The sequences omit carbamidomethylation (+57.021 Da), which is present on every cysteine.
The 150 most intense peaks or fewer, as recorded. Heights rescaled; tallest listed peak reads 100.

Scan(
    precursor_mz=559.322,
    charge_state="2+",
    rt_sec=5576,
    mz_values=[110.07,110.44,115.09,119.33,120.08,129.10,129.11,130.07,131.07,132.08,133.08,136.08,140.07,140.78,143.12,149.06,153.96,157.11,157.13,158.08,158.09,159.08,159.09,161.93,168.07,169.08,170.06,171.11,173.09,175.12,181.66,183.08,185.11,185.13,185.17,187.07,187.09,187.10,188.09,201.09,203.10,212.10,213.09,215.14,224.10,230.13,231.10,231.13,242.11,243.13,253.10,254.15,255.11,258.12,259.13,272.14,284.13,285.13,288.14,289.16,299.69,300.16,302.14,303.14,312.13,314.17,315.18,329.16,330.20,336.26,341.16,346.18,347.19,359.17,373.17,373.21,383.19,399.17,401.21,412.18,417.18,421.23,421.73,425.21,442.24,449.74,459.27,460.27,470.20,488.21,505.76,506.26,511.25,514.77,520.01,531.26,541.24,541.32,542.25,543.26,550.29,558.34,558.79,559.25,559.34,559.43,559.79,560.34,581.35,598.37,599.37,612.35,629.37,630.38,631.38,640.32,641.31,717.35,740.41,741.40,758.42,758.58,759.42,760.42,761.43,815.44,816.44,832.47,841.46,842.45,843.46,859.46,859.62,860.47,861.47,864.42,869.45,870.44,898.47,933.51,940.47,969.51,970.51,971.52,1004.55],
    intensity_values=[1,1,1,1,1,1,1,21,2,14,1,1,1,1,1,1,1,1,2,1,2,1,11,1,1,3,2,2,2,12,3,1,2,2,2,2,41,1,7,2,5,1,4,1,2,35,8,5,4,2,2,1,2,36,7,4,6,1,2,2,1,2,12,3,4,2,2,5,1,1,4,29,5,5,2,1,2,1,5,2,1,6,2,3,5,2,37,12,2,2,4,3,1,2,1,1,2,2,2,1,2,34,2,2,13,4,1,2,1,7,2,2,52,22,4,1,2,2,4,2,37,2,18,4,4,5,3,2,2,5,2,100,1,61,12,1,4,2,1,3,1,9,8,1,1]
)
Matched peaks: y1 +R (175.12); y5 (598.37); y5(2+) (299.69); y6 +Y (761.43); y7 +A (832.47); y8 +T (933.51); y9 +A (1004.55); b2 +IA (185.13); y1-18 (157.11); y1-17 (158.09); y7-17 (815.44); a2 (157.13); imm(R) (129.11); imm(Y) (136.08); y5 M+1 (599.37); y7-17 M+1 (816.44)
Proposed peptide: IATAYPNLVR
How sure: 90%
Formula: C51H84N14O14
Theoretical neutral mass: 1116.6291 Da
Explained intensity: 5%
Protein match: ATP phosphoribosyltransferase (hisG, P9WMN1)
Protein positions: 112-121
Neutral mass: 1116.629 Da
Residues the ladder does not order: P6-V9
Probably mixed in: AWTEAVIGNR, charge 2, m/z 558.79; its peaks: b2 (258.12); y2 (289.16); y3 (346.18); b3 (359.17); y4 (459.27); b4 (488.21); y5 (558.34); b5 (559.25); y6 (629.37); y7 (758.42); y8 (859.46)

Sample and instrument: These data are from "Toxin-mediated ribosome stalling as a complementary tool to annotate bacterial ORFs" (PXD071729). The biological source of the sample is Mycobacterium tuberculosis H37Rv. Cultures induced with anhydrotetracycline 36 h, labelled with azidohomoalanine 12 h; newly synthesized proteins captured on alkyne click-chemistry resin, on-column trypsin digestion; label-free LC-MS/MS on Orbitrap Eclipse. Proteins were subjected to digestion with trypsin. Acquisition was done on Orbitrap Eclipse.